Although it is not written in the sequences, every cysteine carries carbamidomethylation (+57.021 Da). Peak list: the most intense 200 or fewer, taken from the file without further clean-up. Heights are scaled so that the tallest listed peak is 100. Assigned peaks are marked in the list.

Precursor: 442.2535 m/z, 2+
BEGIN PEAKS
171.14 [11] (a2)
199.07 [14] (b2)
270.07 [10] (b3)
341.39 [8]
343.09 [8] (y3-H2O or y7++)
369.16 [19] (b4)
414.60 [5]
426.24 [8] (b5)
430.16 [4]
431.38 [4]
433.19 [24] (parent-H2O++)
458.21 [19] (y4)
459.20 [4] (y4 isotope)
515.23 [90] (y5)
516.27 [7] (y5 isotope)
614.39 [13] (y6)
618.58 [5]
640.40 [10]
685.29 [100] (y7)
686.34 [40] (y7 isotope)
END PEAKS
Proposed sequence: VVAVGPGER
Assignment confidence: firm, 99%
PTMs: none; Chemical formula: C38H66N12O12; Theoretical neutral mass: 882.4923 Da; Mass error: +0.1 ppm; Matched intensity: 91%; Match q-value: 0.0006

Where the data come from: The sample originates from Oryza sativa. Recorded for this sample: material: undifferentiated cultured cells; extract: tryptic digest. The digesting enzyme was trypsin. The spectra were recorded on LTQ Orbitrap. Fragment masses are of low resolution, good to about 0.5 m/z.